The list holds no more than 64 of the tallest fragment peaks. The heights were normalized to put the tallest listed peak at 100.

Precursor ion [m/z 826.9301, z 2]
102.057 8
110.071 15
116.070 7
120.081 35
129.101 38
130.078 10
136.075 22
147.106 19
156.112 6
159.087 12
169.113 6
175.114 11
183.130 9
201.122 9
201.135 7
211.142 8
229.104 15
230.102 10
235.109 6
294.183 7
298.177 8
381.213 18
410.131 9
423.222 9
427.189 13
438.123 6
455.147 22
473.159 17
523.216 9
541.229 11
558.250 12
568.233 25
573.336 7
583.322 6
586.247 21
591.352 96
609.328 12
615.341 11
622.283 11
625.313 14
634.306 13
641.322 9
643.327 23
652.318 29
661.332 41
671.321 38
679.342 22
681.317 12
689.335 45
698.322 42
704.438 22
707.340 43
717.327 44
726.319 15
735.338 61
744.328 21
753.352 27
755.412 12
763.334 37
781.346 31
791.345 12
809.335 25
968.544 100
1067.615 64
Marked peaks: 102.057 a1+, 120.081 immonium F, 129.101 y1-H2O+, 136.075 immonium Y, 294.183 y2+, 298.177 int(PLS), 381.213 y3+, 455.147 b4-H2O+, 473.159 b4+, 558.250 a5+, 568.233 b5-H2O+, 573.336 y5-H2O+, 586.247 b5+, 591.352 y5+, 704.438 y6+, 968.544 y8+, 1067.615 y9+
Call: EDNNLVYTLPLSFK
Chance of being right: 0.99
Close rivals: none
PTMs: none
Molecular formula: C76H117N17O24
Calculated monoisotopic mass: 1651.8457 Da
Mass error: -0.1 ppm
Explained intensity: 38%
Backbone bonds with an ion: 7 of 13
Precursor neutral mass: 1651.846 Da
Stretches of unproven order: E1-N4, Y7-T8, P10-L11, F13-K14

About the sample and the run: The proteins were cleaved with trypsin.